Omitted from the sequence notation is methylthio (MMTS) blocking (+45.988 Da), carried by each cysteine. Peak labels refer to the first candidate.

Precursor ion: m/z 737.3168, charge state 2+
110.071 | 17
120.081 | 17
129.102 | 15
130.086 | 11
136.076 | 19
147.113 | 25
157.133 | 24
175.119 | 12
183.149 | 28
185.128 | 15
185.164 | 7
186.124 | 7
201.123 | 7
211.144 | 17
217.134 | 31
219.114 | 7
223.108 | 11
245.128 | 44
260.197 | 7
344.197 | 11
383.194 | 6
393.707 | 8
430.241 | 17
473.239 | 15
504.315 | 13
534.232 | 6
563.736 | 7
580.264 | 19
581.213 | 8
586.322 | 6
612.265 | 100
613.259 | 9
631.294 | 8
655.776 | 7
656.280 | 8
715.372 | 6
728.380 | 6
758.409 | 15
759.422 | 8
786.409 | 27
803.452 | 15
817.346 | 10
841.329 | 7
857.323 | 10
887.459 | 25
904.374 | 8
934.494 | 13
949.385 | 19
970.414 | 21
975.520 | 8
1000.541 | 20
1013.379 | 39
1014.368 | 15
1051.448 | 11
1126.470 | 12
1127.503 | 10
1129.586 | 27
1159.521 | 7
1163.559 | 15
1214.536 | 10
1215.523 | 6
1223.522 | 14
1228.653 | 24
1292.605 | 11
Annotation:
175.119  y1
581.213  y5
841.329  y7
1013.379  y9
1126.470  y10
563.736  y10(2+)
1223.522  y11
612.265  y11(2+)
655.776  y12(2+)
949.385  y9-64
1159.521  y11-64
580.264  y11-64(2+)
223.108  a2
383.194  PLGD internal
136.076  Imm-Y
656.280  y12(2+) iso1
Possible peptides:
  YSPLGDM(ox)LCEAGR [confident, 99%]
PTMs: oxidation on M7
Elemental formula: C60H96N16O21S3
Explained intensity: 30%
Bond coverage: 7 of 12
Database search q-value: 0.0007
Protein's organism: Rattus norvegicus

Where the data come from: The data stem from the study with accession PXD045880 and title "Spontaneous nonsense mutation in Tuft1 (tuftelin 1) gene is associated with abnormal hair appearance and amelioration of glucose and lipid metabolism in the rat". The sample was sourced from Rattus norvegicus. The sample: strain: BXH6 recombinant inbred; material: liver; genotype: Tuft1 nonsense mutant. Proteins were proteolysed with trypsin. Instrument used: Orbitrap Exploris 480. Fragmentation used: HCD.